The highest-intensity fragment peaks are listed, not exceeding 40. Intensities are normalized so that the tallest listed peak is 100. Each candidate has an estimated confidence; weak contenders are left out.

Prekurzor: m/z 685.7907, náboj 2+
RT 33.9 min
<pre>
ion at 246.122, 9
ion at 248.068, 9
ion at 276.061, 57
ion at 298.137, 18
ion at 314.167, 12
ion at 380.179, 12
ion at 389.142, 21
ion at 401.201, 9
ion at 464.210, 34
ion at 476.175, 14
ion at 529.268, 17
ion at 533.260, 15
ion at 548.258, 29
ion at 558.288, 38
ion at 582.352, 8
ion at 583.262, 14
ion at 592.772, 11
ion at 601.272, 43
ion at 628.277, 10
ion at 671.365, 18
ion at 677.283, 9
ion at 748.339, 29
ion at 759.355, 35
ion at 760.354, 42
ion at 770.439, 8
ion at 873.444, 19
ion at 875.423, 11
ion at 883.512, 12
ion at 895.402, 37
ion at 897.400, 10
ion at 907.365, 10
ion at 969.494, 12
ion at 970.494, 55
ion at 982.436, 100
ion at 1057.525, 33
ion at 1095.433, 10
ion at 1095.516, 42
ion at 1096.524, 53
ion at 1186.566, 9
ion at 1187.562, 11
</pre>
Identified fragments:
464.210	y4
601.272	y5
748.339	y6
895.402	y7
982.436	y8
1095.516	y9
548.258	y9^2
628.277	y10^2
276.061	b2
389.142	b3
476.175	b4
907.365	b7
1095.433	b9
583.262	y5-H2O
248.068	a2
677.283	precursor-NH3^2
1096.524	y9+i
Possible identities: {"DC(+57.02)ISFFHGMEK": 0.99}
Modifications: carbamidomethylation on C2
Formula: C60H87N15O18S2
Monoisotopic mass: 1369.5795 Da
Error: -9.2 ppm
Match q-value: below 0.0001
Measured neutral mass: 1369.567 Da
Cleavage: one end was not made by the enzyme
Residues the ladder does not order: G8-M9, E10-K11

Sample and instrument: Experimental condition: organism: Macaca fascicularis; material: sperm. Enzyme used for proteolysis: trypsin. MS/MS acquired on timsTOF Pro.